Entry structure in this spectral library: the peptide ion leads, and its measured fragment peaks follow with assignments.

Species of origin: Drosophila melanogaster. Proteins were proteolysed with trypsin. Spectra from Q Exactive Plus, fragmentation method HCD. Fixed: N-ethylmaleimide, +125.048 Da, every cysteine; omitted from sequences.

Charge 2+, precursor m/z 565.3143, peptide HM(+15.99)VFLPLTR
84.05 <105>
84.08 <149>
86.10 <939> = immonium L/I
90.10 <81>
102.06 <96>
110.07 <999> = immonium H
120.08 <193> = immonium F
129.10 <215>
136.08 <210>
137.12 <115>
138.07 <97>
143.12 <79>
147.11 <128>
155.13 <71>
171.11 <94>
175.12 <150> = y(1)
185.13 <97>
186.12 <107>
187.14 <93>
193.11 <152>
204.08 <138>
214.12 <75>
221.10 <290> = b(2)-CH4SO
228.13 <82>
247.16 <70>
285.10 <352> = b(2)
320.17 <82> = b(3)-CH4SO
486.30 <172> = y(4)
533.31 <756> = precursor-CH4SO²⁺
546.24 <87>
548.28 <81>
556.31 <108> = precursor-H2O²⁺
557.29 <72>
599.39 <76> = y(5)
746.46 <280> = y(6)
759.41 <77>
839.43 <106>
845.52 <514> = y(7)
928.56 <182> = y(8)-CH4SO
992.56 <143> = y(8)
Probability: 0.99